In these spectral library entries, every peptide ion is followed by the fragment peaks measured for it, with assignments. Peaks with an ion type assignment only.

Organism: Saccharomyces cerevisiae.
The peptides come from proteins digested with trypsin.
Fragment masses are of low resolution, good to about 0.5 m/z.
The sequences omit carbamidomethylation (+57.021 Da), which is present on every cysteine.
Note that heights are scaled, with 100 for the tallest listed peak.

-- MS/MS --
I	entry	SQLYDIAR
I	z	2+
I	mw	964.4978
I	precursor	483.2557
[216.14, 6] b2
[246.20, 3] y2
[342.26, 5] y3-NH3
[359.28, 16] y3
[360.28, 5] y3 iso1
[457.27, 3] y4-NH3
[492.25, 2] b4
[607.31, 3] b5
[637.37, 84] y5
[638.37, 35] y5 iso1
[733.43, 5] y6-NH3
[750.45, 100] y6
[861.49, 10] y7-NH3
How sure: 99%

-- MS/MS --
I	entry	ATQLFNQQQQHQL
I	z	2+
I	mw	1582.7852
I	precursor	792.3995
[273.16, 42] a3
[283.18, 50] b3-H2O
[301.18, 37] b3
[397.27, 36] y3
[414.28, 45] b4
[525.31, 100] y4
[544.33, 34] b5-NH3
[561.33, 48] b5
[642.38, 44] y10++
[653.37, 55] y5
[675.38, 31] b6
[706.39, 31] y11++
[783.43, 43] precursor-H2O++
[909.49, 80] y7
[1170.63, 41] y9
How sure: 99%

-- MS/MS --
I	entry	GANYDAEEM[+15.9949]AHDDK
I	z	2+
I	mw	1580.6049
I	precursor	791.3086
[243.15, 38] b3
[262.18, 18] y2
[377.21, 47] y3
[378.22, 86] a4
[406.21, 64] b4
[503.23, 34] b5-H2O
[504.21, 46] b5-NH3
[514.27, 58] y4
[521.24, 83] b5
[575.25, 53] b6-NH3
[585.30, 76] y5
[592.28, 28] b6
[670.29, 60] y11++
[693.32, 20] a7
[718.32, 29] b13++ or y12-H2O++
[727.32, 68] y12++
[732.34, 62] y6
[782.34, 27] precursor-H2O++
[833.34, 24] b8-NH3
[861.38, 100] y7
[990.44, 38] y8
[997.46, 34] b9
[1061.47, 53] y9
[1062.47, 32] y9 iso1
[1176.50, 41] y10
[1177.50, 20] y10 iso1
How sure: 99%

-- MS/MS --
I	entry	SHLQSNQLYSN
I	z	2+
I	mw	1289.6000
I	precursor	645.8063
[338.22, 14] b3
[383.20, 27] y3
[438.28, 7] a4
[454.77, 65] b8++
[466.28, 20] b4
[496.28, 8] y4
[536.31, 18] b5-NH3 or b9++
[579.82, 35] b10++
[636.83, 11] precursor-H2O++
[667.36, 23] b6
[738.38, 8] y6
[795.42, 100] b7
[796.39, 12] b7 iso1
[880.50, 16] a8
[891.47, 29] b8-NH3
[908.50, 84] b8
[909.50, 61] b8 iso1
[1071.59, 8] b9
How sure: 99%